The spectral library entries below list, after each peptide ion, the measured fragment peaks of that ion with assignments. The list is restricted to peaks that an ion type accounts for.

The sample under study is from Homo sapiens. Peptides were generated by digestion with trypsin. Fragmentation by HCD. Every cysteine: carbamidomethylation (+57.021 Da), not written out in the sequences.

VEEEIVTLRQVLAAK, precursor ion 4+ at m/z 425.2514
[
* 101.071, 3% "Imm-Q"
* 102.056, 15% "Imm-E"
* 129.103, 50% "y1-H2O"
* 130.087, 35% "y1-NH3"
* 147.113, 58% "y1"
* 200.140, 6% "y2-H2O"
* 201.124, 29% "a2"
* 211.109, 3% "b2-H2O"
* 218.151, 25% "y2"
* 229.119, 38% "b2"
* 289.188, 18% "y3"
* 358.162, 14% "b3"
* 370.124, 5% "internal EEE-H2O"
* 372.177, 4% "internal EEI"
* 388.137, 12% "internal EEE"
* 449.793, 17% "y8^2"
* 487.206, 32% "b4"
* 500.321, 100% "y9^2"
* 501.218, 4% "internal EEEI"
* 540.848, 5% "y10-H2O^2"
* 549.856, 37% "y10^2"
* 600.289, 5% "b5"
* 881.558, 4% "y8-NH3"
]
Est. probability: 99%

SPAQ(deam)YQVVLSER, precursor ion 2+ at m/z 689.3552
[
* 101.071, 41% "Imm-Q"
* 112.087, 14% "Imm-R-NH3"
* 136.076, 78% "Imm-Y"
* 157.097, 49% "a2"
* 158.092, 16% "y1-NH3"
* 175.119, 100% "y1"
* 185.092, 61% "b2"
* 228.135, 11% "a3"
* 238.118, 13% "b3-H2O"
* 256.129, 40% "b3"
* 357.177, 8% "a4"
* 367.154, 8% "b4-H2O"
* 385.170, 35% "b4"
* 391.194, 12% "y3"
* 504.268, 19% "y4"
* 548.229, 10% "b5"
* 603.341, 36% "y5"
* 702.409, 46% "y6"
* 830.466, 37% "y7"
* 993.546, 59% "y8"
* 1122.573, 51% "y9"
* 1193.608, 33% "y10"
]
Est. probability: 99%

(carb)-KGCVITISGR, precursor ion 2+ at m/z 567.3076
[
* 158.092, 25% "y1-NH3"
* 175.119, 64% "y1"
* 215.114, 5% "y2-NH3"
* 229.128, 10% "b2"
* 232.140, 5% "y2"
* 302.145, 18% "y3-NH3"
* 317.127, 9% "internal GCV"
* 319.172, 15% "y3"
* 372.132, 10% "b3-NH3"
* 389.159, 5% "b3"
* 432.254, 21% "y4"
* 471.201, 11% "b4-NH3"
* 488.224, 18% "b4"
* 533.302, 78% "y5"
* 558.793, 28% "p-NH3^2"
* 646.386, 100% "y6"
* 745.454, 51% "y7"
* 905.484, 24% "y8"
* 962.504, 90% "y9"
]
Est. probability: 99%

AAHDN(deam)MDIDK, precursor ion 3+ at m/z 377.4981
[
* 104.053, 30% "Imm-M"
* 110.072, 40% "Imm-H"
* 129.103, 59% "y1-H2O"
* 130.087, 42% "y1-NH3"
* 143.082, 3% "b2"
* 147.113, 76% "y1"
* 198.088, 4% "b4^2"
* 244.130, 11% "y2-H2O"
* 245.114, 9% "y2-NH3"
* 255.602, 33% "b5^2"
* 262.140, 100% "y2"
* 280.141, 13% "b3"
* 324.131, 4% "internal AHD"
* 344.147, 2% "internal DID"
* 368.121, 23% "internal HDN(deam)"
* 375.224, 31% "y3"
* 395.170, 11% "b4"
* 439.160, 16% "internal AHDN(deam)"
* 473.229, 3% "y4-NH3"
* 490.252, 71% "y4"
* 492.185, 4% "b5-H2O"
* 510.194, 37% "b5"
* 530.221, 3% "y9^2"
* 621.293, 11% "y5"
* 641.234, 9% "b6"
* 756.262, 7% "b7"
* 851.340, 3% "y7"
]
Est. probability: 99%

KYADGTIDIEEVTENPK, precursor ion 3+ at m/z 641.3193
[
* 102.055, 53% "Imm-E"
* 129.102, 100% "y1-H2O"
* 130.086, 31% "y1-NH3"
* 136.076, 65% "Imm-Y"
* 147.113, 58% "y1"
* 226.155, 14% "y2-H2O"
* 244.165, 67% "y2"
* 345.141, 6% "internal TEN"
* 358.207, 42% "y3"
* 478.228, 8% "b4"
* 487.251, 30% "y4"
* 588.297, 100% "y5"
* 618.289, 20% "b11^2"
* 636.297, 36% "b6"
* 687.368, 59% "y6"
* 749.375, 20% "b7"
* 798.393, 7% "y7-H2O"
* 816.411, 55% "y7"
* 864.408, 84% "b8"
* 927.433, 15% "y8-H2O"
* 945.455, 34% "y8"
* 977.499, 32% "b9"
* 1106.527, 16% "b10"
]
Est. probability: 99%